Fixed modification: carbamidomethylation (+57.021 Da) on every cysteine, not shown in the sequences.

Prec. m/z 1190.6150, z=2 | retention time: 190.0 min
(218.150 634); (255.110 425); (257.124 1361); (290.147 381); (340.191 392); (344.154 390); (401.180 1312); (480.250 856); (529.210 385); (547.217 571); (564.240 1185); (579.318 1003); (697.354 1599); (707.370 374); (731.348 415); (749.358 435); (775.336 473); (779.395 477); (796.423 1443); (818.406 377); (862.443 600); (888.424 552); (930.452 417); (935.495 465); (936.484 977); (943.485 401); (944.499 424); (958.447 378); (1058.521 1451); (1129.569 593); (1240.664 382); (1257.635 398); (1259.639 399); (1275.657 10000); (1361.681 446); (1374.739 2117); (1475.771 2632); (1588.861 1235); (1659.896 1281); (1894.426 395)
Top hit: GSQQYR(+0.98)ALTVPELTQQVFDAK
Confidence: 99%
Alternatives: none close
Formula: C105H166N28O35; Matched intensity: 74%; Backbone bonds with an ion: 12 of 20; From protein: Tubulin beta chain (TUBB, P07437); Residues: 277-297; Organism: Homo sapiens; Observed mass: 2379.215 Da
Fragment matches:
(218.150 634) [y2]; (255.110 425) [b3-H2O]; (257.124 1361) [internal-QQ]; (290.147 381) [?]; (340.191 392) [?]; (344.154 390) [internal-SQQ]; (401.180 1312) [b4]; (480.250 856) [y4]; (529.210 385) [?]; (547.217 571) [b5-NH3]; (564.240 1185) [b5]; (579.318 1003) [y5]; (697.354 1599) [internal-PELTQQ]; (707.370 374) [y6]; (731.348 415) [?]; (749.358 435) [?]; (775.336 473) [b7-NH3]; (779.395 477) [?]; (796.423 1443) [?]; (818.406 377) [y7-NH3]; (862.443 600) [?]; (888.424 552) [b8-NH3]; (930.452 417) [?]; (935.495 465) [?]; (936.484 977) [y8]; (943.485 401) [?]; (944.499 424) [?]; (958.447 378) [?]; (1058.521 1451) [?]; (1129.569 593) [?]; (1240.664 382) [?]; (1257.635 398) [y11-H2O]; (1259.639 399) [?]; (1275.657 10000) [y11]; (1361.681 446) [?]; (1374.739 2117) [y12]; (1475.771 2632) [y13]; (1588.861 1235) [y14]; (1659.896 1281) [y15]; (1894.426 395) [?]

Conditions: This one is from Homo sapiens. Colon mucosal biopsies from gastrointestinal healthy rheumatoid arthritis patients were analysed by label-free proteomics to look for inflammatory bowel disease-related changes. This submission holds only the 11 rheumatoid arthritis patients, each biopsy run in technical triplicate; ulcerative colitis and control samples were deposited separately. Sample details: material: colon mucosa biopsy; clinical group: rheumatoid arthritis, gastrointestinal healthy; method: label-free LC-MS/MS, Q Exactive Plus, positive DDA. Proteolytic enzyme: trypsin. Ion dissociation was performed by HCD.